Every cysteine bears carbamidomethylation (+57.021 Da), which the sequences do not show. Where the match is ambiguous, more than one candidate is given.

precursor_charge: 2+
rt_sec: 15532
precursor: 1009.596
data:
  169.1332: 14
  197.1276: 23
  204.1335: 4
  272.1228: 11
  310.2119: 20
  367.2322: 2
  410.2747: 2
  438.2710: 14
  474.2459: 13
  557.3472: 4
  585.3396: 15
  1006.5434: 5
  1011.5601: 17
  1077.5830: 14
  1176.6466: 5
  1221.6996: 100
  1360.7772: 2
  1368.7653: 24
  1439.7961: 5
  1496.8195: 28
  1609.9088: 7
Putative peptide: LVPVLGAFPLPVEVIPMAR
Confidence: probable, 90%
Next best: none in contention
Modifications: none
Elemental formula: C97H160N22O22S
Monoisotopic mass: 2017.1798 Da
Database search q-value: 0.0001
Taxon: Pseudomonas putida
Neutral mass: 2017.177 Da
What each peak is: 169.13 -> int. VP-CO; 197.13 -> int. VP; 310.21 -> b_3; 367.23 -> int. PVLG; 438.27 -> int. PVLGA; 474.25 -> y_4; 585.34 -> int. PVLGAF; 1011.56 -> y_9; 1221.70 -> y_11; 1368.77 -> y_12; 1439.80 -> y_13; 1496.82 -> y_14; 1609.91 -> y_15

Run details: Sample organism: Pseudomonas putida KT2440. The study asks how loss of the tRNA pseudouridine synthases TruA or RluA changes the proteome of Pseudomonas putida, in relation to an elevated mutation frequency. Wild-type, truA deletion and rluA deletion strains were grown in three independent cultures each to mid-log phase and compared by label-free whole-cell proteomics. Sample details: strain: PaW85 (KT2440 isogenic); material: whole cells; genotype: wild type; medium: M9 glucose + casamino acids; time: mid-log phase. The peptides result from digestion with trypsin. Analysis was carried out on LTQ Orbitrap XL.